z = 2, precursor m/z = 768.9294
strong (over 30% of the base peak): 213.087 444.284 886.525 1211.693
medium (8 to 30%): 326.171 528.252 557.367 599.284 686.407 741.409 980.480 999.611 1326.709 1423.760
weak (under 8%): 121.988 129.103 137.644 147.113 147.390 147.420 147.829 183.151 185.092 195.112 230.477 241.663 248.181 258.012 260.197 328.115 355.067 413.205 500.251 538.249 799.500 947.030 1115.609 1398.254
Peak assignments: 147.113 = y1+, 260.197 = y2+, 444.284 = y4+, 557.367 = y5+, 686.407 = y6+, 799.500 = y7+, 886.525 = y8+, 999.611 = y9+, 1211.693 = y11+, 1326.709 = y12+, 1423.760 = y13+, 326.171 = b3+, 538.249 = b5+, 980.480 = b9+, 129.103 = y1-H2O+, 183.151 = a2+, 185.092 = int. PS, 213.087 = int. PD, 328.115 = int. DPD, 413.205 = int. PDIS
Best candidate: IPDPDISIELPSLK [0.99]
Mods: none
Matched intensity: 75%
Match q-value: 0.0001
From protein: Checkpoint protein (LOC113499535, A0A7E5W594)
Residues: 153-166
Species: Trichoplusia ni
Order not fixed by the main ion series: P4-D5, P11-S12

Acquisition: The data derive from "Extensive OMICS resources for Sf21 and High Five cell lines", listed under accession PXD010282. Organisms in this study: Spodoptera frugiperda and Trichoplusia ni. Recorded for this sample: strain: High Five; material: cells; extract: tryptic peptides, high pH reversed-phase prefractionated; method: MaxQuant Andromeda peak list, HCD FTMS. Proteolysis was carried out with trypsin. Peaks come from MaxQuant's processed lists, in which most multiply charged fragments are given as 1+.